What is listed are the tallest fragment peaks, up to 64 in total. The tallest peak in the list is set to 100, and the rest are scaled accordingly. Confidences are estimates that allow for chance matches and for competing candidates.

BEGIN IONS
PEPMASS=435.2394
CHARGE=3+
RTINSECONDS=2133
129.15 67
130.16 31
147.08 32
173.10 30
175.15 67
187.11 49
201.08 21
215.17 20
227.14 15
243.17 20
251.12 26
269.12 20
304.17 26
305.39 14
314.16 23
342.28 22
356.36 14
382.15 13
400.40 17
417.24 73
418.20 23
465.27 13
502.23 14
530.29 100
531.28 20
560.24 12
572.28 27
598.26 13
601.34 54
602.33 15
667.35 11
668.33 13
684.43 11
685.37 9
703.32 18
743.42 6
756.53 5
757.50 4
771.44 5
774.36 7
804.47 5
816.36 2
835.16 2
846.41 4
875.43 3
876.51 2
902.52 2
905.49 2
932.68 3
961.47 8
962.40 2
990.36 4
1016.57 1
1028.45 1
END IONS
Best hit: TLKDNMALLER
ID confidence: 99%
Chemical formula: C55H98N16O18S | Mass error: -0.2 ppm | Matched intensity: 50% | Bonds covered: 9 of 10 | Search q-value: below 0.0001
Ions assigned: 530.29 (y4); 417.24 (y3); 175.15 (y1); 601.34 (y5); 187.11 (a2); 572.28 (b5); 304.17 (y2); 418.20 (y3+i); 215.17 (b2); 531.28 (y4+i); 703.32 (b6); 602.33 (y5+i); 961.47 (y8); 774.36 (b7); 846.41 (y7); 962.40 (y8+i)

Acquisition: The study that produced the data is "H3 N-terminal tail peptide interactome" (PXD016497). The sample originates from Xenopus laevis. Streptavidin beads carrying biotinylated H3.3 tail peptides incubated with interphase or mitotic egg extracts, washed, on-bead trypsin/LysC digestion, C18 StageTip desalting; RSLCnano nanoLC coupled to an Orbitrap Fusion Tribrid; Sequest HF search (Proteome Discoverer). Sample details: material: egg extract; extract: biotinylated H3.3 N-terminal tail peptide pull-down, streptavidin beads. Enzyme used for proteolysis: trypsin. Method used for fragmentation: HCD. Expect fragment mass errors of up to 0.5 m/z.